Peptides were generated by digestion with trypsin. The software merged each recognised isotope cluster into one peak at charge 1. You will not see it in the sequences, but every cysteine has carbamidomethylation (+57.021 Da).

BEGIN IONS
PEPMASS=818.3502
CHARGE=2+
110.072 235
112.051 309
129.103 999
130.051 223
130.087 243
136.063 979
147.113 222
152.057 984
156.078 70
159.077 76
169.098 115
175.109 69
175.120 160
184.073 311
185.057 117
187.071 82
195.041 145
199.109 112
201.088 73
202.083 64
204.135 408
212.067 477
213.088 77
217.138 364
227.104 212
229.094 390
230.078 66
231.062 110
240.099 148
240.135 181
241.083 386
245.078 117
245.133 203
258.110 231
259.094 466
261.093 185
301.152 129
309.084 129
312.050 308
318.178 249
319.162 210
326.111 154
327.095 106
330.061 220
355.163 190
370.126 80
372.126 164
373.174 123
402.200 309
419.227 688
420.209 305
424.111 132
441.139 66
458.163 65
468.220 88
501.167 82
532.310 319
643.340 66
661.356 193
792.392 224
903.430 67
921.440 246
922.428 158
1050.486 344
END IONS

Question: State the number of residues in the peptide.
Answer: The peptide has 14 residues.

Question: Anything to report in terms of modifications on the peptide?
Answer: Modifications to report: none.

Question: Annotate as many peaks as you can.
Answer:
147.113,y1+ +K
204.135,y2+ +G
318.178,y3+ +N
419.227,y4+ +T
532.310,y5+ +I
661.356,y6+ +E
792.392,y7+ +M
921.440,y8+ +E
1050.486,y9+ +E
229.094,b2+ +NN
458.163,b4+ +ND
129.103,y1-H2O+
130.087,y1-NH3+
301.152,y3-NH3+
402.200,y4-NH3+
643.340,y6-H2O+
903.430,y8-H2O+
212.067,b2-NH3+
326.111,b3-NH3+
441.139,b4-NH3+

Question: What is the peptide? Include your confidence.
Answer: NNNDQEEMEITNGK
Assignment confidence: 0.99

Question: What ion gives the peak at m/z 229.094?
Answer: m/z 229.094, ion b2+, the first 2 residues (NN), charge 1+.

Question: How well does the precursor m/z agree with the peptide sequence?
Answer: Computed m/z 818.3494, giving +1.0 ppm error.